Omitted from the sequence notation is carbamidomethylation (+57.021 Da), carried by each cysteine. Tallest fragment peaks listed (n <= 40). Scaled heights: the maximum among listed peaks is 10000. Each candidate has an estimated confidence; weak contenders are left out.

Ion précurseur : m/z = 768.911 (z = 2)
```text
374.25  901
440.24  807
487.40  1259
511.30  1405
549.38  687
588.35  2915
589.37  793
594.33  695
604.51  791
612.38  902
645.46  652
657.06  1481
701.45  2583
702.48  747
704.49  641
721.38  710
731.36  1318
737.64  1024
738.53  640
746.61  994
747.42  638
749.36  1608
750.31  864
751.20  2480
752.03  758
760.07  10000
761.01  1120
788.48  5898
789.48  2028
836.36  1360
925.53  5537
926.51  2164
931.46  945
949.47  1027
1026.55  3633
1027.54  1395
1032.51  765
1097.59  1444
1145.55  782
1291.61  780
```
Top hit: (-17.03)-QLSQATHSLTLQAR 0.99
PTMs: cyclisation to pyroglutamate on the N-terminus
Molecular formula: C65H109N21O22
Theoretical neutral mass: 1535.8056 Da
Intensity explained: 88%
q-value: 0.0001
Measured neutral mass: 1535.807 Da
Explained peaks:
  374.25 y3
  440.24 b4
  487.40 y4
  511.30 b5
  549.38 y10^2+
  588.35 y5
  589.37 y5 isotope
  594.33 b6-H2O
  604.51 y11-H2O^2+
  612.38 b6
  657.06 y12^2+
  701.45 y6
  702.48 y6 isotope
  704.49 y13-H2O^2+
  721.38 a7
  731.36 b7-H2O
  749.36 b7
  750.31 b7 isotope
  760.07 parent-H2O^2+
  788.48 y7
  789.48 y7 isotope
  836.36 b8
  925.53 y8
  926.51 y8 isotope
  931.46 b9-H2O
  949.47 b9
  1026.55 y9
  1027.54 y9 isotope
  1032.51 b10-H2O
  1097.59 y10
  1145.55 b11-H2O
  1291.61 b12

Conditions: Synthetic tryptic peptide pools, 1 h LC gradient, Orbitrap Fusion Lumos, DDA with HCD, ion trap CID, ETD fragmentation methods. Experimental condition: run type: standard; material: synthetic tryptic peptide pool. Ion dissociation was performed by CID. Low-resolution MS/MS; allow 0.5 m/z on fragment masses. No biological sample was used; the peptides were synthesised.